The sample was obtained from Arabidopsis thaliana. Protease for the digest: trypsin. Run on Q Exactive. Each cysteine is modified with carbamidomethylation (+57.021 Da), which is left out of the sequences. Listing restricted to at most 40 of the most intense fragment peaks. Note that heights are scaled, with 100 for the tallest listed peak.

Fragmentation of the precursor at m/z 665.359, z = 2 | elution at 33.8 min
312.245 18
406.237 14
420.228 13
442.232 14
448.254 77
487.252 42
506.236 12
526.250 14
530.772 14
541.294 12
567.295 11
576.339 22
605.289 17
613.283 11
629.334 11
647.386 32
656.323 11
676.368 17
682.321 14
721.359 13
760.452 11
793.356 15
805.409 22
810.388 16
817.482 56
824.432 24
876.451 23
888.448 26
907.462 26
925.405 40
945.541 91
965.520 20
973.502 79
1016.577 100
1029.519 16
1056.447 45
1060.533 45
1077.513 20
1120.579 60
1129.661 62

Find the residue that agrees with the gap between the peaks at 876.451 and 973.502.
The difference is 97.051, which corresponds to proline (P), residue mass 97.053.

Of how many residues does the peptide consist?
It contains 13 residues.

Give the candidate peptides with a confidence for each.
VGISPAEEVPFGK, probability 99%

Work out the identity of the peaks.
  448.25 y4
  487.25 y9++
  526.25 int. PAEEV
  530.77 y10++
  676.37 y6
  805.41 y7
  876.45 y8
  973.50 y9
  1060.53 y10
Probable co-eluting peptide: VVIAGAGLAGLSTAK (2+, m/z 664.40): y6 576.34, y8 760.45, y9 817.48, y11 945.54, y12 1016.58, y13 1129.66